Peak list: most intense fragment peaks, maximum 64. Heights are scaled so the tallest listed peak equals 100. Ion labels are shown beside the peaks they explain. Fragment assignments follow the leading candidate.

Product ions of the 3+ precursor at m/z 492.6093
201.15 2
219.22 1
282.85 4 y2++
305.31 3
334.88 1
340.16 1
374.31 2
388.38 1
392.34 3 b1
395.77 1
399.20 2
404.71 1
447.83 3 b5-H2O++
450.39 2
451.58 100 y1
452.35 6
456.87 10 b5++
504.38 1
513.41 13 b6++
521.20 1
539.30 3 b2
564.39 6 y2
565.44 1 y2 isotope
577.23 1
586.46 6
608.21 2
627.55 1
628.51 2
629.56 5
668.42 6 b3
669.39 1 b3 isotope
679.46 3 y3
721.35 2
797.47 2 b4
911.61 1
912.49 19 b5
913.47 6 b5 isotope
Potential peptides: {"[iTRAQ8plex]-SFEEDLK[iTRAQ8plex]": "near certain"}
Modified residues: an iTRAQ 8-plex tag on the N-terminus and an iTRAQ 8-plex tag on K7
Calculated mass: 1474.8129 Da
Precursor error: -4.6 ppm
Share of listed intensity explained: 79%
Backbone bonds with an ion: 6 of 6
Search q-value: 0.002
Source protein: Endoribonuclease Dicer (Dicer1, A6JER2)
Residues: 571-577
Measured neutral mass: 1474.806 Da
Order taken from the database: none

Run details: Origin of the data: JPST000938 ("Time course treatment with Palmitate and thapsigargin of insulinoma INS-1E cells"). Derived from Rattus rattus. The sample: material: INS-1E insulinoma cells; strain: INS-1E. The digest was prepared with trypsin. Fragment spectra were generated by CID and measured on LTQ Orbitrap Velos. Fragment masses are of low resolution, good to about 0.5 m/z.